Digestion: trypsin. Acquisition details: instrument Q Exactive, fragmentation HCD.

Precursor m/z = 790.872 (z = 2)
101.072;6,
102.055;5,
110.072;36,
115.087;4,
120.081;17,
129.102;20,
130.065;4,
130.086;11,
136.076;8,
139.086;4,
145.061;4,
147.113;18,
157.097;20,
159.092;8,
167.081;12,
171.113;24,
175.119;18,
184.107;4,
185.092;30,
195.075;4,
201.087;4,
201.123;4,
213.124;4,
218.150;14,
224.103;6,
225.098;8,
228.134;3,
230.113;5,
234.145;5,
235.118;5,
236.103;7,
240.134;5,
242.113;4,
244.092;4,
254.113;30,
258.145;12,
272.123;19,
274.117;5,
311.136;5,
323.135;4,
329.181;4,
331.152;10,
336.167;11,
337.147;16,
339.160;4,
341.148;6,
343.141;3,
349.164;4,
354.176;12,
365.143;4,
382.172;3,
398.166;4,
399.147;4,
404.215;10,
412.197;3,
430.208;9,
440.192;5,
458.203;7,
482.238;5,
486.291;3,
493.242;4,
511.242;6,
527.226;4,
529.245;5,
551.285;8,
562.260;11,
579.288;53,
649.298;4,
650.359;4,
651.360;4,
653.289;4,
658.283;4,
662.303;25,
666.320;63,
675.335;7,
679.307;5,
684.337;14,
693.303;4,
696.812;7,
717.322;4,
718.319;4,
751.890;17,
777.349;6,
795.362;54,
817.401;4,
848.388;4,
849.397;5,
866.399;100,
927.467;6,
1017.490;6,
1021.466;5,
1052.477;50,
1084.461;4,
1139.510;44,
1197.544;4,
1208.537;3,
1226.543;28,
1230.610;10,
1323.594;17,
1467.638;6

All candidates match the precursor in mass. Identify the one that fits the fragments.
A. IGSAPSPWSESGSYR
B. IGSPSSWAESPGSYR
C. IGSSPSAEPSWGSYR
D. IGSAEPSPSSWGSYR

Option B. A count of matched b and y ions gives 8 for A, 14 for B, 9 for C and 9 for D.

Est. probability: 99%
Matched peaks:
ion	m/z
y8	866.399
y6	666.320
y7	795.362
y5	579.288
y9	1052.477
y10	1139.510
int(SP)	185.092
int(SPS-H2O)	254.113
y11	1226.543
y12²⁺	662.303
b2	171.113
int(SP-CO)	157.097
int(SPS)	272.123
y1	175.119
y12	1323.594
b3	258.145
int(SP-H2O)	167.081
y5-NH3	562.260
immonium W	159.092
immonium Y	136.076
y13-H2O²⁺	696.812
int(PSSW)	458.203
int(GSP-H2O)	224.103
y7-H2O	777.349
y14	1467.638
immonium E	102.055
y4	482.238
int(SW)	274.117
b3-H2O	240.134
int(GS)	145.061
y8-H2O	848.388
int(GSP)	242.113
int(PSSWAE)	658.283
int(AE)	201.087
y6-NH3	649.298
y11-H2O	1208.537